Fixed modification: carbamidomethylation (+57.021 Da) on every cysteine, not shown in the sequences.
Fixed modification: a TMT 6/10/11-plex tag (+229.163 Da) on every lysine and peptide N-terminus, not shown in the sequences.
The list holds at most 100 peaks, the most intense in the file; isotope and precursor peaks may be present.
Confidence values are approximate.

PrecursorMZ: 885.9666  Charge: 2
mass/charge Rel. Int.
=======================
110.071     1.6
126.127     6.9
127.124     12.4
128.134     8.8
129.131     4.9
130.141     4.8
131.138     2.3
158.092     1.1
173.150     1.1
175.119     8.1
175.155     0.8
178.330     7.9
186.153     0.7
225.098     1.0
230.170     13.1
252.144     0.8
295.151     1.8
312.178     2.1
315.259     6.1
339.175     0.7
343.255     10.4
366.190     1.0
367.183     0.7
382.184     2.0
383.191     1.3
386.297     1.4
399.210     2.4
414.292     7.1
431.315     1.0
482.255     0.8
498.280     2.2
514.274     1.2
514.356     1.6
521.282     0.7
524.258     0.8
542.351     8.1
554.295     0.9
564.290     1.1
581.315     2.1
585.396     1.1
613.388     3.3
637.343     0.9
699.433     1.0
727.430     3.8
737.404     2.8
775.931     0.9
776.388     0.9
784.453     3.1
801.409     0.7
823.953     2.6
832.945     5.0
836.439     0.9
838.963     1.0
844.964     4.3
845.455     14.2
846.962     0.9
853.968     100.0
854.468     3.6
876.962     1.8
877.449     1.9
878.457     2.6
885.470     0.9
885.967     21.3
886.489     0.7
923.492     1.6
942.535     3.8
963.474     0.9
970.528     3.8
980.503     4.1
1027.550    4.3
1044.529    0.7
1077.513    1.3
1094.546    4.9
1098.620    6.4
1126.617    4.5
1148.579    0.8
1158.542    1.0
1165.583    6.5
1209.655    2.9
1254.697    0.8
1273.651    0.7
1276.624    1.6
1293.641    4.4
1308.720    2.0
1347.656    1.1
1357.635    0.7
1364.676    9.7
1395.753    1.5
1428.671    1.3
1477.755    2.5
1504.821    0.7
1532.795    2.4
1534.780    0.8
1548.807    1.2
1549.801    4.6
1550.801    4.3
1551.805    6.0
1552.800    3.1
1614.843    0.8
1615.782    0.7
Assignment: LAQANGWGVM[Oxidation]VSHR
Reliability: 0.99
Mods: oxidation on M10 | Chemical formula: C74[13C]4H124N23[15N]O21S | Theoretical neutral mass: 1769.9198 Da | Mass error: -0.7 ppm | Share of listed intensity explained: 77% | Backbone bonds with an ion: 13 of 13 | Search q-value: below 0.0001 | Source protein: Alpha-enolase (ENO1, P06733) | Organism: Homo sapiens | Order not shown by the fragments: none
Peak labels:
110.071: H immonium
126.127: tag reporter
127.124: tag reporter
128.134: tag reporter
129.131: tag reporter
130.141: tag reporter
131.138: tag reporter
158.092: y1-NH3
175.119: y1
230.170: cleaved tag
295.151: y2-NH3
312.178: y2
315.259: a1
343.255: b1
382.184: y3-NH3
386.297: a2
399.210: y3
414.292: b2
498.280: y4
514.356: a3
542.351: b3
581.315: y5-CH4SO
585.396: a4
613.388: b4
699.433: a5
727.430: b5
737.404: y7-CH4SO
784.453: b6
801.409: y7
853.968: parent-CH4SO²⁺
854.468: parent-CH4SO²⁺ M+1
876.962: parent-H2O²⁺
877.449: parent-NH3²⁺
885.967: parent²⁺
942.535: a7
970.528: b7
980.503: y9-CH4SO
1027.550: b8
1094.546: y10-CH4SO
1098.620: a9
1126.617: b9
1158.542: y10
1165.583: y11-CH4SO
1209.655: b10-CH4SO
1273.651: b10
1293.641: y12-CH4SO
1308.720: b11-CH4SO
1357.635: y12
1364.676: y13-CH4SO
1395.753: b12-CH4SO
1428.671: y13

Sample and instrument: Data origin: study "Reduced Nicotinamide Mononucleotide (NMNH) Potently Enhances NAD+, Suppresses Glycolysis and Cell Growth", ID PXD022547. This sample is of Homo sapiens origin. Digested with trypsin. Fragment spectra were generated by HCD and measured on Orbitrap Fusion Lumos.